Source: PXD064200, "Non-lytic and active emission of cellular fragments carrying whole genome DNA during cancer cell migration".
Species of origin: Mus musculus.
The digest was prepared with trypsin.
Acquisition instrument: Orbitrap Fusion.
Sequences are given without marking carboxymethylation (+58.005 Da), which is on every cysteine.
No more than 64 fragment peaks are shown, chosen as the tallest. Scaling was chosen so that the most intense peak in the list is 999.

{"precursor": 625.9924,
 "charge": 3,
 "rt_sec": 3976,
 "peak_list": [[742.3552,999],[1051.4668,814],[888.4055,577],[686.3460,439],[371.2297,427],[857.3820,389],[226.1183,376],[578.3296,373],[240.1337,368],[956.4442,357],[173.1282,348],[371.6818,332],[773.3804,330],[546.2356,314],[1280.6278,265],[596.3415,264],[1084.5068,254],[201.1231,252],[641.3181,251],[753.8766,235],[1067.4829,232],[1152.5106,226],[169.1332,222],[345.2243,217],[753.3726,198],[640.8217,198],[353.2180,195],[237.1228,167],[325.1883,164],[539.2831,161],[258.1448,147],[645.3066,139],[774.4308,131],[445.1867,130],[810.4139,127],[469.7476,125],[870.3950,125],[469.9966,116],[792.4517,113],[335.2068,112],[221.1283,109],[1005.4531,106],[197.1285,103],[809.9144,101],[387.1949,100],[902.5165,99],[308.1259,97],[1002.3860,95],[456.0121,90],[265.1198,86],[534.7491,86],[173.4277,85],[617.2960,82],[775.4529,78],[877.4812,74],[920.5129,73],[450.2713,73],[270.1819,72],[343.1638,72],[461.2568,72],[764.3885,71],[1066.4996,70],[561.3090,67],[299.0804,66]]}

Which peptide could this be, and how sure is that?
EKLPQPVQVDPVTHCK
Probability: 99%

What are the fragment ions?
169.13: int PV-CO, 173.13: int VT-CO, 197.13: int PV, 201.12: int VT, 226.12: int PQ, 240.13: b(2)-H2O, 258.14: b(2), 299.08: int HC, 308.13: y(2), 325.19: int QPV, 343.16: int QVD, 353.22: b(3)-H2O, 371.23: b(3), 371.68: y(6) 2+, 445.19: y(3), 450.27: b(4)-H2O, 539.28: int PVQVD, 546.24: y(4), 578.33: b(5)-H2O, 596.34: b(5), 640.82: y(11) 2+, 641.32: y(11) 2+ M+1, 645.31: y(5), 742.36: y(6), 753.37: y(13) 2+, 753.88: y(13) 2+ M+1, 792.45: b(7), 809.91: y(14) 2+, 810.41: y(14) 2+ M+1, 857.38: y(7), 902.52: b(8)-H2O, 920.51: b(8), 956.44: y(8), 1066.50: y(9)-H2O, 1067.48: y(9)-NH3, 1084.51: y(9), 1280.63: y(11)

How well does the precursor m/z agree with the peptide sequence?
Using the theoretical m/z of 625.9926, one obtains an error of -0.4 ppm.

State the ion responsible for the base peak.
The ion y(6) accounts for m/z 742.3552: the last 6 residues (PVTHCK), charge 1+.

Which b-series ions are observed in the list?
b2, b3, b5, b7 and b8.

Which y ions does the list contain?
y2, y3, y4, y5, y6, y7, y8, y9, y11, y13 and y14.